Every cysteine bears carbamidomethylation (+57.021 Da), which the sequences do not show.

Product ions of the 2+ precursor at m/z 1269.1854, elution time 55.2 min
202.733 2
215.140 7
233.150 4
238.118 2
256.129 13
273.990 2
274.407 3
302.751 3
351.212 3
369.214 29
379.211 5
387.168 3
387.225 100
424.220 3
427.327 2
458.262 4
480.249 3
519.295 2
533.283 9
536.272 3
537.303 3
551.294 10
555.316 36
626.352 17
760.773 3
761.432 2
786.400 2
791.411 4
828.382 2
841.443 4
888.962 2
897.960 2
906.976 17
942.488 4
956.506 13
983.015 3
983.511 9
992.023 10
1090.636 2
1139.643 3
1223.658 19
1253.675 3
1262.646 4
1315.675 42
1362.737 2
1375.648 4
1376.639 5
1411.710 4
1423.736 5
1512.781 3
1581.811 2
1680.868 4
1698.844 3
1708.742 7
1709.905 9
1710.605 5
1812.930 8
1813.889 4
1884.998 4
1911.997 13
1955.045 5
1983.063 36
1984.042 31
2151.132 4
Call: GAIHTAPLAGHINSATSVNVAPAPGTL (prob. 0.90)
Calculated mass: 2536.3398 Da | Mass error: +6.5 ppm | Bonds covered: 13 of 26 | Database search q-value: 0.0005 | Protein match: HL02931p (Dmel\CG7214, Q9VLY1) | Protein positions: 116-142 | Precursor neutral mass: 2536.356 Da
Fragment assignments: 387.225 [y4+], 555.316 [y6+], 1983.063 [b21+], 369.214 [y4-H2O+], 626.352 [y7+], 906.976 [b19++], 256.129 [PGT internal], 1911.997 [b20+], 956.506 [b20++], 992.023 [b21++], 551.294 [b6+], 533.283 [b6-H2O+], 983.511 [b21-NH3++], 1812.930 [b19+], 215.140 [y2-H2O+], 379.211 [b4+], 1955.045 [a21+], 233.150 [y2+], 2151.132 [b23+], 458.262 [y5+], 791.411 [b17-H2O++], 1680.868 [b18-H2O+], 841.443 [b18-NH3++], 983.015 [b21-H2O++], 1512.781 [b16+], 537.303 [y6-H2O+], 1139.643 [b12+], 480.249 [b5+], 1253.675 [b13+], 351.212 [a4+], 424.220 [PAPGT internal], 888.962 [y19++], 897.960 [b19-H2O++], 761.432 [b8+], 1581.811 [b17-H2O+], 238.118 [PGT-H2O internal]

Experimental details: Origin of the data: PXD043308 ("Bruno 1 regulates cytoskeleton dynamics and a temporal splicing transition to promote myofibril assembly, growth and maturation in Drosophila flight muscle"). The sample under study is from Drosophila melanogaster. Experimental condition: material: flight muscle. Digestion enzyme: trypsin. Fragmentation: HCD; instrument: Q Exactive HF.